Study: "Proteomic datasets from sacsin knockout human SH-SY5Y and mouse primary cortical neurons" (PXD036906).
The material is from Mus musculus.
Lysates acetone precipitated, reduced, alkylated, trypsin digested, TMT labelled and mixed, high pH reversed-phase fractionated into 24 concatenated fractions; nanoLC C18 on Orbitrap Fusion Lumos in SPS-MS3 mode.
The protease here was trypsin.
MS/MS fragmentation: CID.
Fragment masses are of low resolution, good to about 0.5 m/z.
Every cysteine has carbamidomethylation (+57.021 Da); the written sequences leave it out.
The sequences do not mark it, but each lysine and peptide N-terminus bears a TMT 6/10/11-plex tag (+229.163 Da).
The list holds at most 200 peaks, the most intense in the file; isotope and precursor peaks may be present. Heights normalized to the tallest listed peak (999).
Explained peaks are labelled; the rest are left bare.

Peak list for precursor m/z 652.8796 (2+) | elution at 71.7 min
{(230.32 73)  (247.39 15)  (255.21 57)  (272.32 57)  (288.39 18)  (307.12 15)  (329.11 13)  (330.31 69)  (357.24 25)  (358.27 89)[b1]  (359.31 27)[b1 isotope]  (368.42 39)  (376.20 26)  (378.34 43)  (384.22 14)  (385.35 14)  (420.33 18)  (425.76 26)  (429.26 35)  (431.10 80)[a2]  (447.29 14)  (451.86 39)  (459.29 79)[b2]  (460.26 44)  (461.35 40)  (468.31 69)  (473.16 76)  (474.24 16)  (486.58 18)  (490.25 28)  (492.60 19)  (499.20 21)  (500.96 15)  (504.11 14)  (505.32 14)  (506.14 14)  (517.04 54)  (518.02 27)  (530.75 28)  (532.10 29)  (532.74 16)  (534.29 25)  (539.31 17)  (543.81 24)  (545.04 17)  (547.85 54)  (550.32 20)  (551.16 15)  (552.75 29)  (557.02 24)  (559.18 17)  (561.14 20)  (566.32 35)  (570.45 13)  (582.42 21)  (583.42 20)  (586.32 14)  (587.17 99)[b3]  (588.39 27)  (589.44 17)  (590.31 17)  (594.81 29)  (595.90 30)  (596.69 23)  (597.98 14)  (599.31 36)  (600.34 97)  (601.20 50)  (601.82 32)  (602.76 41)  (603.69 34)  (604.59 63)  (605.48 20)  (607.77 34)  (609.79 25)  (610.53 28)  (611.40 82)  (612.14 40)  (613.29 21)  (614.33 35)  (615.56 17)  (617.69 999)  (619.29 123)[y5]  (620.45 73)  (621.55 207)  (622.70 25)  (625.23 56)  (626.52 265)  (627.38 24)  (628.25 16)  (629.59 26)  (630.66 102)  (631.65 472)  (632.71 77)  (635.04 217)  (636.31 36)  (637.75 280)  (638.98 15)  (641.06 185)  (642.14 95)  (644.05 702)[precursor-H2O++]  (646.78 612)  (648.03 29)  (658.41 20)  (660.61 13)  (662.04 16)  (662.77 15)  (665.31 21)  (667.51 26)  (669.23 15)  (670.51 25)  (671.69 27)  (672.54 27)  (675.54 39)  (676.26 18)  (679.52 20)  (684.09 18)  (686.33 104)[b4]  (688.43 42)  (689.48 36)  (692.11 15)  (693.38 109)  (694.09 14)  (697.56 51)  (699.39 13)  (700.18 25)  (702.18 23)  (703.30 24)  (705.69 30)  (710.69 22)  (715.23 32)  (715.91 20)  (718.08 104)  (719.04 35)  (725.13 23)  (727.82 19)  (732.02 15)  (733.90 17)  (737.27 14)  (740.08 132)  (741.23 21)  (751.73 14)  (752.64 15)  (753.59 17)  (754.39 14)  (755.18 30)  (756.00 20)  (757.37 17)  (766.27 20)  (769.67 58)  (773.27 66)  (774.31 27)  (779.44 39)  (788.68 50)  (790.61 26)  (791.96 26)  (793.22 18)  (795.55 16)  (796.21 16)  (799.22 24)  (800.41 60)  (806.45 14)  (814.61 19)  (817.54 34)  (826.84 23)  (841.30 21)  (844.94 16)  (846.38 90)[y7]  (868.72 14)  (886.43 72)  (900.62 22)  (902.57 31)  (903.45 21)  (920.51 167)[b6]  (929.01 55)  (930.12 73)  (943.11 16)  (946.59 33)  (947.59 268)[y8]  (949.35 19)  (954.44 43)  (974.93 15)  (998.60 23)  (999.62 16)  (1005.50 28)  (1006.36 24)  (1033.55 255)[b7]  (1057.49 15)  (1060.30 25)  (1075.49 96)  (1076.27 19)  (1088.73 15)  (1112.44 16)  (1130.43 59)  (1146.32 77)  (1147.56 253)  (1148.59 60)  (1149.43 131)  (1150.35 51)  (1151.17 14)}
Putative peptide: QTQVSFLPR
How sure: near certain
Elemental formula: C56[13C]4H98N15[15N]O16 | Monoisotopic mass: 1303.7451 Da | Backbone bonds with an ion: 6 of 8 | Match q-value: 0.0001